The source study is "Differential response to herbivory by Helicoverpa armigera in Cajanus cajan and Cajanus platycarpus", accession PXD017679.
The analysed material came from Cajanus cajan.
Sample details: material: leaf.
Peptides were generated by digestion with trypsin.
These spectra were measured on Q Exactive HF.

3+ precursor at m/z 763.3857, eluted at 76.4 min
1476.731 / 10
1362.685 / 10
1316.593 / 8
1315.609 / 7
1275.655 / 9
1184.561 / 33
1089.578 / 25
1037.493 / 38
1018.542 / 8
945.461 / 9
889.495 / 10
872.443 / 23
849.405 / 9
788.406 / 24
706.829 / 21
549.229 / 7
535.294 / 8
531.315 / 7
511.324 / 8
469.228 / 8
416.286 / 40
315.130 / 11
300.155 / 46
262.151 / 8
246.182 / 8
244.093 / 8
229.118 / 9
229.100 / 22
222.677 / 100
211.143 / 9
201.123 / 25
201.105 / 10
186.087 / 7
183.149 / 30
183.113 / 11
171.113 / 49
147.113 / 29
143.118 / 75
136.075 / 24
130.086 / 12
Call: AVEVANEVNSWAEKETN[+0.9840]GLVK (near certain)
Molecular formula: C99H158N26O36
Calculated mass: 2287.1332 Da
Mass error: +0.9 ppm
Intensity explained: 53%
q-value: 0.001
Organism: Cajanus cajan
Observed mass: 2287.135 Da
Assigned peaks: 130.086 (y1-17) | 143.118 (a2) | 147.113 (y1) | 171.113 (b2) | 186.087 (internal AN) | 201.123 (internal VE-28) | 229.118 (internal VE) | 244.093 (internal NE) | 246.182 (y2) | 300.155 (b3) | 315.130 (internal ANE) | 416.286 (y4) | 531.315 (y5) | 788.406 (y14^2) | 889.495 (y8) | 945.461 (y17^2) | 1018.542 (y9) | 1089.578 (y10) | 1275.655 (y11) | 1362.685 (y12) | 1476.731 (y13)